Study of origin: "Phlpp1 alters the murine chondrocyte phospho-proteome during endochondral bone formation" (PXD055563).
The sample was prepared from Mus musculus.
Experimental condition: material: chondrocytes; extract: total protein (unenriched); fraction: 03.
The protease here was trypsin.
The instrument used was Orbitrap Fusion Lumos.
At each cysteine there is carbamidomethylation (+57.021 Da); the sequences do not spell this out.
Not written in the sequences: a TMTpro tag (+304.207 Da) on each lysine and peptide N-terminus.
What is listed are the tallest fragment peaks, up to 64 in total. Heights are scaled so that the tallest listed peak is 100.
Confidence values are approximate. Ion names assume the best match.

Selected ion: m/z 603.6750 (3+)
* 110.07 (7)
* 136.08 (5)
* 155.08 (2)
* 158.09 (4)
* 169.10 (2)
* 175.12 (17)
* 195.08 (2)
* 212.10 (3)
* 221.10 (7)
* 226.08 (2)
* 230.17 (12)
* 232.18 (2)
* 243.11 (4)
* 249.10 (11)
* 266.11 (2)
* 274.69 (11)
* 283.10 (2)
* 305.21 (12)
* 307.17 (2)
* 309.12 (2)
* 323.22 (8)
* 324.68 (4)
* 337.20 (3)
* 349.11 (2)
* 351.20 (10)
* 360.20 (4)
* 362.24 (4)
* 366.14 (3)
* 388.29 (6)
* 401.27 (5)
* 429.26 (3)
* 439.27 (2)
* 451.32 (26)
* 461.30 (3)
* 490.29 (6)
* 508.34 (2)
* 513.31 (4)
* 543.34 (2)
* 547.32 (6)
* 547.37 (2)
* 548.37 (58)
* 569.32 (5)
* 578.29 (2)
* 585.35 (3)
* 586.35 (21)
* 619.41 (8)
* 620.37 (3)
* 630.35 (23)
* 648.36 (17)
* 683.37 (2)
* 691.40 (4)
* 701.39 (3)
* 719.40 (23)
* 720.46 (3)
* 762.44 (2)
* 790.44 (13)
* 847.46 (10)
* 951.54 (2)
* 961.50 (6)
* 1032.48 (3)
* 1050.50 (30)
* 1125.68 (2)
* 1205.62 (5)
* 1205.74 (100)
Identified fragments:
451.32: y1
548.37: y2
274.69: y2++
619.41: y3
720.46: y4
362.24: b1
490.29: b2
547.32: b3
648.36: b4
719.40: b5
790.44: b6
847.46: b7
961.50: b8
630.35: b4-H2O
701.39: b5-H2O
620.37: a4
691.40: a5
762.44: a6
243.11: internal AGN
305.21: intact tag
Interpretation: GQGTAAGNQTAPK
How sure: 0.99
Mods: only the fixed ones; Molecular formula: C64[13C]14H131N19[15N]4O25; Precursor error: -0.3 ppm; Bond coverage: 12 of 12; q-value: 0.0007; Protein's organism: Mus musculus; Residues the ladder does not order: none